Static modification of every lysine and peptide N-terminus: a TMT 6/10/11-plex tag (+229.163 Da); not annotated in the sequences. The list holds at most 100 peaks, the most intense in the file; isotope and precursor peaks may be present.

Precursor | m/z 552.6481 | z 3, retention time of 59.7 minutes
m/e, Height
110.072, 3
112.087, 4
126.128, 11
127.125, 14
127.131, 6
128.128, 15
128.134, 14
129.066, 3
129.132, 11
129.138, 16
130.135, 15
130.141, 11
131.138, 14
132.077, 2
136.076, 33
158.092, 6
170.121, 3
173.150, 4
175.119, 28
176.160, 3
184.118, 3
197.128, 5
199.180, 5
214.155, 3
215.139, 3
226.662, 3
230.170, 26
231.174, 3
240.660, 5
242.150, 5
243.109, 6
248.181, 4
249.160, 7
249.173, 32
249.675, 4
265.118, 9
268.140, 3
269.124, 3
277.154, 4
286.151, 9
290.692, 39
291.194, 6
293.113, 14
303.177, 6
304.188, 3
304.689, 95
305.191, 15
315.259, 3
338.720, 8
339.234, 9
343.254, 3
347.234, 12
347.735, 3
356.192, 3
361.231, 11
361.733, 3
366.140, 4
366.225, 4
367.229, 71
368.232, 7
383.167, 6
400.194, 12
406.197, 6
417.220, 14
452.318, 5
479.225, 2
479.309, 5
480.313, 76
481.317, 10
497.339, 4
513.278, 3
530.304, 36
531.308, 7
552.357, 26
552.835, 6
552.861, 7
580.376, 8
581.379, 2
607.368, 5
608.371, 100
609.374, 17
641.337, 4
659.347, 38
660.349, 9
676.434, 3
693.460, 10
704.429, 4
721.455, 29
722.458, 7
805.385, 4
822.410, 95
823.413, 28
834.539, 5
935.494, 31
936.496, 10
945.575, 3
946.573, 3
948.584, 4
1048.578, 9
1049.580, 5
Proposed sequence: HLQIIYEINQR - 99%
PTMs: only the fixed ones
Chemical formula: C72[13C]4H123N20[15N]O20
Theoretical neutral mass: 1654.9358 Da
Intensity explained: 82%
Measured neutral mass: 1654.922 Da
Order not fixed by the main ion series: none
Annotated peaks:
110.072: immonium H
112.087: immonium R-NH3
126.128: tag reporter
127.125: tag reporter
127.131: tag reporter
128.128: tag reporter
128.134: tag reporter
129.132: tag reporter
129.138: tag reporter
130.135: tag reporter
130.141: tag reporter
131.138: tag reporter
136.076: immonium Y
158.092: y1-NH3
175.119: y1
184.118: b1^2
214.155: int(LQ-CO)
230.170: whole tag
231.174: whole tag M+1
240.660: b2^2
242.150: int(LQ)
243.109: int(NQ)
249.160: int(IY-CO)
265.118: int(YE-CO)
277.154: int(IY)
286.151: y2-NH3
293.113: int(YE)
303.177: y2
304.689: b3^2
305.191: b3^2 M+1
339.234: a1
356.192: int(INQ)
361.231: b4^2
361.733: b4^2 M+1
367.229: b1
368.232: b1 M+1
400.194: y3-NH3
406.197: int(IYE)
417.220: y3
452.318: a2
480.313: b2
481.317: b2 M+1
513.278: y4-NH3
530.304: y4
531.308: y4 M+1
580.376: a3
581.379: a3 M+1
608.371: b3
609.374: b3 M+1
641.337: y5-H2O
659.347: y5
660.349: y5 M+1
693.460: a4
704.429: b4-NH3
721.455: b4
722.458: b4 M+1
805.385: y6-NH3
822.410: y6
823.413: y6 M+1
834.539: b5
935.494: y7
936.496: y7 M+1
1048.578: y8
1049.580: y8 M+1

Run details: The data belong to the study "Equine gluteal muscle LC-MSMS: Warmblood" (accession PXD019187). The sample material stems from Equus caballus. The sample: strain: Warmblood; material: gluteus medius muscle; mixed groups: myofibrillar myopathy and control horses in one TMT10 set; extract: RIPA buffer protein extract, tryptic peptides. The protein sample was treated with trypsin for digestion. Acquisition instrument: Q Exactive HF.